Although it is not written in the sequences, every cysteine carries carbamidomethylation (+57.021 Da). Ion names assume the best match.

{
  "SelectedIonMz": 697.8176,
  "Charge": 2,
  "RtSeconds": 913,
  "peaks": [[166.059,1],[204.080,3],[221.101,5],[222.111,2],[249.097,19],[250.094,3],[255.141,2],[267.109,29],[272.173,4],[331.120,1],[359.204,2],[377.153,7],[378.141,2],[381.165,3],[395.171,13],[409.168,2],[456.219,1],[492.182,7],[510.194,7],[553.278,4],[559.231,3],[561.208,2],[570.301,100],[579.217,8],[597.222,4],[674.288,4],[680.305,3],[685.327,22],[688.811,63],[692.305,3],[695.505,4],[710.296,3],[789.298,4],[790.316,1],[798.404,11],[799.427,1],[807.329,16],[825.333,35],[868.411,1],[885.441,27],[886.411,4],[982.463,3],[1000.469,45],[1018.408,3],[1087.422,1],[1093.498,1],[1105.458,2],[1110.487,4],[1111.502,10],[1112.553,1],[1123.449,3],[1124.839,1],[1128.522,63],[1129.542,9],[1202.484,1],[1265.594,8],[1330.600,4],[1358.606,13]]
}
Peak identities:
mz,ion
570.301,y5+
688.811,precursor-H2O++
1128.522,y10+
1000.469,y9+
825.333,b7+
267.109,b2+
885.441,y8+
685.327,y6+
249.097,b2-H2O+
807.329,b7-H2O+
395.171,b3+
798.404,y7+
1111.502,y10-NH3+
579.217,b5-H2O+
1265.594,y11+
377.153,b3-H2O+
510.194,b4+
492.182,b4-H2O+
553.278,y5-NH3+
597.222,b5+
272.173,y2+
982.463,y9-H2O+
710.296,b6+
1123.449,b10+
692.305,b6-H2O+
1018.408,b9-H2O+
359.204,y3+
378.141,b3-NH3+
255.141,y2-NH3+
1105.458,b10-H2O+
456.219,y4-NH3+
868.411,y8-NH3+
1202.484,b11-H2O+
Peptide matches:
- EHQDSLDPNSPR (prob. 0.99)
Modified residues: none | Chemical formula: C56H87N19O23 | Intensity explained: 86% | Bonds covered: 9 of 11 | Neutral mass: 1393.621 Da | Order taken from the database: P8-N9, P11-R12

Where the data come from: The digestion used trypsin.